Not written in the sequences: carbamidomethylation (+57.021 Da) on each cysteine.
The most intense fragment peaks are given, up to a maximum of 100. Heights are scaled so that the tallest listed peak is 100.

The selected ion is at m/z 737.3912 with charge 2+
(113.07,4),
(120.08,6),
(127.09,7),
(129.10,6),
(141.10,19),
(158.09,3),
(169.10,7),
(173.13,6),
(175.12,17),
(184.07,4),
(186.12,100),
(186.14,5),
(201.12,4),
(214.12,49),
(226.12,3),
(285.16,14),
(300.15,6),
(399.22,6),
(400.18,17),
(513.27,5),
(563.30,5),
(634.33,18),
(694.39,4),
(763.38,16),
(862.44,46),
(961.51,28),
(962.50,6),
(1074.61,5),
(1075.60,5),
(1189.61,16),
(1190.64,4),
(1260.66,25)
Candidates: {"NVADLVVEAGLMSR": "confident, 99%"}
Monoisotopic mass: 1472.7657 Da
Mass error: +1.4 ppm
Matched intensity: 81%
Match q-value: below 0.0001
Peak assignments:
* 158.09 = y1-NH3
* 175.12 = y1
* 186.12 = a2
* 214.12 = b2
* 285.16 = b3
* 300.15 = int. ADL
* 399.22 = int. VADL
* 400.18 = b4
* 513.27 = b5
* 563.30 = y5
* 634.33 = y6
* 763.38 = y7
* 862.44 = y8
* 961.51 = y9
* 1074.61 = y10
* 1189.61 = y11
* 1260.66 = y12

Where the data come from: Material from Microbacterium sp. LEw-1055 was analysed. The sample: strain: Viu22. Digested with trypsin. Spectrometer: Q Exactive HF.